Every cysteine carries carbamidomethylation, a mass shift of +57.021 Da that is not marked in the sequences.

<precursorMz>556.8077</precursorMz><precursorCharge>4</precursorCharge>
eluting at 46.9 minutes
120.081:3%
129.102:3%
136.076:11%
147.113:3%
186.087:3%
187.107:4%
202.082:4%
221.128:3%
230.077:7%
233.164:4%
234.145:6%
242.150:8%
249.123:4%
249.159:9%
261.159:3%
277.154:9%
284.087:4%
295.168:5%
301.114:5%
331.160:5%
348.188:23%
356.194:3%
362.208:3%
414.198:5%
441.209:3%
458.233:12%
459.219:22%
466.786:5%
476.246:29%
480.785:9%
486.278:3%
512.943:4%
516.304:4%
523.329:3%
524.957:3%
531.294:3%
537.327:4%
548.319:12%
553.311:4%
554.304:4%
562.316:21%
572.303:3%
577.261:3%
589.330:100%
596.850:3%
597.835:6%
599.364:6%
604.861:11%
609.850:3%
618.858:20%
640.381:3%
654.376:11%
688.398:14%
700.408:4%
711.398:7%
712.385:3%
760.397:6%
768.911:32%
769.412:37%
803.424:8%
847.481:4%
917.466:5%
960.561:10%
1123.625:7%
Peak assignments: 120.081 (Imm-F) | 129.102 (y1-H2O) | 136.076 (Imm-Y) | 147.113 (y1) | 186.087 (int(AN)) | 202.082 (b2) | 221.128 (int(TF-CO)) | 230.077 (int(ND)) | 233.164 (int(FL-CO)) | 234.145 (y2) | 242.150 (int(IQ)) | 249.123 (int(TF)) | 249.159 (int(LY-CO)) | 261.159 (int(FL)) | 277.154 (int(LY)) | 295.168 (y5^2) | 301.114 (int(AND)) | 331.160 (y3-NH3) | 348.188 (y3) | 356.194 (int(IQN)) | 362.208 (int(LTF)) | 414.198 (int(LAND)) | 458.233 (y4-H2O) | 459.219 (y4-NH3) | 476.246 (y4) | 480.785 (b8^2) | 486.278 (b4) | 512.943 (b13^3) | 553.311 (b9-H2O^2) | 562.316 (b9^2) | 572.303 (y5-NH3) | 589.330 (y5) | 599.364 (b5) | 609.850 (b10-H2O^2) | 618.858 (b10^2) | 654.376 (b11^2) | 688.398 (y6) | 700.408 (b6) | 711.398 (b12^2) | 760.397 (b13-NH3^2) | 768.911 (b13^2) | 769.412 (b13^2 M+1) | 803.424 (y7) | 847.481 (b7) | 917.466 (y8) | 960.561 (b8) | 1123.625 (b9)
Call: SNRKLTFLYLANDVIQNSK
ID confidence: 99%
PTMs: none
Chemical formula: C99H162N28O30
Precursor error: +0.2 ppm
Bond coverage: 16 of 18
From protein: Regulation of nuclear pre-mRNA domain-containing protein 1B (RPRD1B, Q9NQG5)
Species: Homo sapiens
Measured neutral mass: 2223.202 Da
Residues the ladder does not order: S1-N2, R3-K4

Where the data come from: This sample is of Homo sapiens origin. The proteins had been digested by trypsin. Fragmentation by HCD.